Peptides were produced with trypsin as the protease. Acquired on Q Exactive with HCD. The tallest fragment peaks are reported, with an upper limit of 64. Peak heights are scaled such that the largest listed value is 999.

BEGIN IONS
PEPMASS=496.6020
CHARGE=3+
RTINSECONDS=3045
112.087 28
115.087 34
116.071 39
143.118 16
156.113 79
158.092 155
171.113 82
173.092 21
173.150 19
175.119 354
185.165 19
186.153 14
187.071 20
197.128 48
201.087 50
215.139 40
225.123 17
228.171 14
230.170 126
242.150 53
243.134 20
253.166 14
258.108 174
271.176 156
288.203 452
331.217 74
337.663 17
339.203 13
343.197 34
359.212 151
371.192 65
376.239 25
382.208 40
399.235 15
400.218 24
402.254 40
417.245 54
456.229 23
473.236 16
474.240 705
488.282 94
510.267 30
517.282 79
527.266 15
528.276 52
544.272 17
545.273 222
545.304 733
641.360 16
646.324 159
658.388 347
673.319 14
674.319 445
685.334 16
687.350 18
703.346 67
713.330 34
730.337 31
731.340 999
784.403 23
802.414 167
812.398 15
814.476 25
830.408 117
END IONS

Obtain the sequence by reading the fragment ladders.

The precursor's neutral mass is 1486.784 Da, given m/z 496.6020 and charge 3+.

Stepping through the y ions from the C-terminus, beginning from water plus a proton (19.018):
y1 175.119: +156.101 = R
y2 288.203: +113.084 = L/I
y3 417.245: +129.042 = E
y4 488.282: +71.037 = A
y5 545.304: +57.022 = G
y6 658.388: +113.084 = L/I
y? 814.476: +156.088 = a gap that may be R, or G + V (this step gives no order)
Delta mass, final y ion to intact peptide (MH+): 673.32 = a gap (residues unknown)

With a proton (1.007) as the starting point, the b ladder from the N-terminus reads:
b1 359.212: +358.205 = E with the terminal +229.16
b2 474.240: +115.028 = D
b3 545.273: +71.033 = A
b4 674.319: +129.046 = E
b5 731.340: +57.021 = G
b6 830.408: +99.068 = V

The spectrum is assigned to [+229.1629]-EDAEGVIGAELR, calculated mass 1486.783 Da. Caveat: nothing in these steps tells L from I.

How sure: 99%
Marked peaks: 731.340: b5+, 545.304: y5+, 474.240: b2+, 288.203: y2+, 674.319: b4+, 175.119: y1+, 658.388: y6+, 545.273: b3+, 258.108: int. AEG, 802.414: a6+, 646.324: a4+, 271.176: y2-NH3+, 158.092: y1-NH3+, 359.212: b1+, 230.170: tag ion, 830.408: b6+, 488.282: y4+, 171.113: int. IG, 517.282: a3+, 331.217: a1+, 703.346: a5+, 371.192: int. IGAE, 417.245: y3+, 242.150: int. IGA, 528.276: y5-NH3+, 201.087: int. AE, 215.139: int. EL-CO, 713.330: b5-H2O+, 112.087: imm(R-NH3), 814.476: y8+, 400.218: y3-NH3+, 456.229: b2-H2O+, 173.092: int. AE-CO, 243.134: int. EL, 187.071: int. DA, 225.123: int. EL-H2O, 641.360: y6-NH3+, 143.118: int. IG-CO, 812.398: b6-H2O+, 399.235: y3-H2O+, 527.266: b3-H2O+